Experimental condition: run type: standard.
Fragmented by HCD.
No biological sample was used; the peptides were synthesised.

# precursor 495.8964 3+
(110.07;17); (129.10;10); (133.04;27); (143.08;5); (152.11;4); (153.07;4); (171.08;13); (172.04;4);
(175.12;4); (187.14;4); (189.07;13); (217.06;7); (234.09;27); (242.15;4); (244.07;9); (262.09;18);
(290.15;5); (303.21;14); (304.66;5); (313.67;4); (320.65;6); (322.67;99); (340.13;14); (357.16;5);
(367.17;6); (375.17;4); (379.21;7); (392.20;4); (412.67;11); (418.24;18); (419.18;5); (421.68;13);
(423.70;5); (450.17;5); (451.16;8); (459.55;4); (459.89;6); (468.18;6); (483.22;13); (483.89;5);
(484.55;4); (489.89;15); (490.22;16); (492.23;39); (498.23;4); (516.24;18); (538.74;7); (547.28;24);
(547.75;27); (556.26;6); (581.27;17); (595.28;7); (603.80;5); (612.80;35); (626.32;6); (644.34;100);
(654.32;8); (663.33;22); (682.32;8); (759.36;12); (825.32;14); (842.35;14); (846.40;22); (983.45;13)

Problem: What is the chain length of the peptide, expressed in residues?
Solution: 12 residues long.

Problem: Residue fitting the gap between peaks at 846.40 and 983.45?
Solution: For a gap of 137.05, the match is histidine (H), with residue mass 137.06.

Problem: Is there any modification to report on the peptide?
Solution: Yes (carbamidomethylation on C1).

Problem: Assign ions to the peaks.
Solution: y2+ = 303.21 | y2++ = 152.11 | y3+ = 418.24 | y4+ = 547.28 | y5+ = 644.34 | y5++ = 322.67 | y6+ = 759.36 | y7+ = 846.40 | y7++ = 423.70 | y8+ = 983.45 | y8++ = 492.23 | y9++ = 556.26 | y10++ = 612.80 | y11++ = 663.33 | b2+ = 262.09 | b3+ = 375.17 | b5++ = 320.65 | b7+ = 842.35 | b7++ = 421.68 | y1-H2O+ = 129.10 | y5-H2O+ = 626.32 | y5-H2O++ = 313.67 | y8-H2O++ = 483.22 | y9-NH3++ = 547.75 | y10-H2O++ = 603.80 | y11-H2O++ = 654.32 | b2-H2O+ = 244.07 | b3-H2O+ = 357.16 | b7-NH3+ = 825.32 | b7-H2O++ = 412.67 | a1+ = 133.04 | a2+ = 234.09 | prec-H2O+++ = 489.89 | prec-NH3+++ = 490.22 | internal LQ = 242.15 | internal HSD = 340.13 | internal LQH = 379.21 | internal QHSD = 468.18 | internal PEDR = 498.23 | immonium H = 110.07

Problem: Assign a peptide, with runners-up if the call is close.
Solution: {"C[Carbamidomethyl]TLQHSDPEDRK": 0.99}

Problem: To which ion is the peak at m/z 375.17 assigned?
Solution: At m/z 375.17: b3+, corresponding to the first 3 residues (CTL), charge 1+.